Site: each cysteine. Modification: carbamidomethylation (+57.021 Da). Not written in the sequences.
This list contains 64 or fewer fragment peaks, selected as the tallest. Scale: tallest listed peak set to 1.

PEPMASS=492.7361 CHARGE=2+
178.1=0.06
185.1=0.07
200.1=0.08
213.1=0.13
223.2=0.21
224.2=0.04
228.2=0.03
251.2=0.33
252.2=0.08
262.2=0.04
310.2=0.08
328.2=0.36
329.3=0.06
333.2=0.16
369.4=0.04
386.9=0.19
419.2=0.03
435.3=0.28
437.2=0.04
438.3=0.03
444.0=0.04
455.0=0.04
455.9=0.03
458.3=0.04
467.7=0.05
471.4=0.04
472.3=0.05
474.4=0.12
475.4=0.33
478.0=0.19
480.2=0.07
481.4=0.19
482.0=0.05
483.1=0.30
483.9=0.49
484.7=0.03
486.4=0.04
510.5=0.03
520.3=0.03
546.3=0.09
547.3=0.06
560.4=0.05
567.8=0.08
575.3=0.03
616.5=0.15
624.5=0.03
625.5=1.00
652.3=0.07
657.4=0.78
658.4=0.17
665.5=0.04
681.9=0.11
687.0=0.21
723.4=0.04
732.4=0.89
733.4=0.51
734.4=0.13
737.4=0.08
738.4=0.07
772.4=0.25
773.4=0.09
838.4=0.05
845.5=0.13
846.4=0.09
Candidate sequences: {"DPDPNIADK": "firm"}
Modifications: none | Chemical formula: C41H65N11O17 | Monoisotopic mass: 983.4560 Da | Explained intensity: 34% | Bond coverage: 7 of 8 | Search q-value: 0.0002
Assignments:
262.2,y2
333.2,y3
560.4,y5
657.4,y6
772.4,y7
386.9,y7^2
435.3,y8^2
213.1,b2
328.2,b3
652.3,b6
723.4,b7
838.4,b8
310.2,b3-H2O
185.1,a2
483.9,parent-H2O^2
658.4,y6 isotope
773.4,y7 isotope

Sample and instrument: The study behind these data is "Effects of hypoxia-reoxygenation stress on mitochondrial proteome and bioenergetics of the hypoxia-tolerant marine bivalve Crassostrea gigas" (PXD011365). Species sampled: Magallana gigas. Sample conditions: material: gill mitochondria; extract: phosphoprotein-enriched mitochondrial proteins. Digest: trypsin. Low-resolution MS/MS; allow 0.5 m/z on fragment masses.